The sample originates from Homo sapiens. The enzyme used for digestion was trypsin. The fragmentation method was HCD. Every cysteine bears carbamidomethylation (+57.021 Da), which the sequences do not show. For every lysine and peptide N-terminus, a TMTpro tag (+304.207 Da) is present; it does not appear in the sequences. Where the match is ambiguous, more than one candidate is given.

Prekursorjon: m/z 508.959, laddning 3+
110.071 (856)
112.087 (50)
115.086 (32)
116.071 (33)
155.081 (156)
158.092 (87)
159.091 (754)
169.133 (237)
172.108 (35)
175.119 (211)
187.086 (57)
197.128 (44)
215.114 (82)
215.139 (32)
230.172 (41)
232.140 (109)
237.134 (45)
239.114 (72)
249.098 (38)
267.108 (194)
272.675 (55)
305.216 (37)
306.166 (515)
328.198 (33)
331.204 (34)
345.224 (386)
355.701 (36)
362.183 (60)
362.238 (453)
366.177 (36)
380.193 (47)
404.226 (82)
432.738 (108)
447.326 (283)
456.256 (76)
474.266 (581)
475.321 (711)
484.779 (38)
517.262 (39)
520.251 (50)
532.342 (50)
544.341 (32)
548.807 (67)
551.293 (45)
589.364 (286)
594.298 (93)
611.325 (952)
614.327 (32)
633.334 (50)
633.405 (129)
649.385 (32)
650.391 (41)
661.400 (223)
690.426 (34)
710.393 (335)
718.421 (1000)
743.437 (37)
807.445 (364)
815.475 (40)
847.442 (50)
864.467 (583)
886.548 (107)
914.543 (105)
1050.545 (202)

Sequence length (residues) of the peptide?
Its length is 11 residues.

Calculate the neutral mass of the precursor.
1523.855 Da, found by subtracting 1.00728 from the m/z and multiplying the difference by 3.

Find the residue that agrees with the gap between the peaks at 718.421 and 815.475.
The gap comes to 97.054. The residue that fits is proline (P), residue mass 97.053.

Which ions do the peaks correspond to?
[(110.071, "Imm-H"), (112.087, "Imm-R-NH3"), (155.081, "int(GP)"), (158.092, "y1-NH3"), (159.091, "Imm-W"), (169.133, "int(PV-CO)"), (175.119, "y1"), (197.128, "int(PV)"), (215.114, "y2-NH3"), (232.140, "y2"), (237.134, "int(VH)"), (239.114, "int(HE-CO)"), (249.098, "int(HE-H2O)"), (267.108, "int(HE)"), (305.216, "intact tag"), (306.166, "y5^2"), (328.198, "y3-NH3"), (345.224, "y3"), (355.701, "y6^2"), (362.183, "int(HEL-H2O)"), (362.238, "b1"), (366.177, "int(VHE)"), (380.193, "int(HEL)"), (404.226, "y7^2"), (432.738, "y8^2"), (447.326, "a2"), (456.256, "y4-H2O"), (474.266, "y4"), (475.321, "b2"), (517.262, "y9-NH3^2"), (594.298, "y5-NH3"), (611.325, "y5"), (633.334, "int(PVHELG)"), (633.405, "a3"), (661.400, "b3"), (690.426, "a4"), (710.393, "y6"), (718.421, "b4"), (807.445, "y7"), (815.475, "b5"), (847.442, "y8-NH3"), (864.467, "y8"), (886.548, "a6"), (914.543, "b6"), (1050.545, "y9")]

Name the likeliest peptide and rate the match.
GLWGPVHELGR
Confidence: very high

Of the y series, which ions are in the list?
y1, y2, y3, y4, y5, y6, y7, y8 and y9.

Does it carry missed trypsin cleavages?
Zero.

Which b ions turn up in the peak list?
b1, b2, b3, b4, b5 and b6.

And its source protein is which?
TRPM8 channel-associated factor 1 (TCAF1, Q9Y4C2), residues 751 to 761.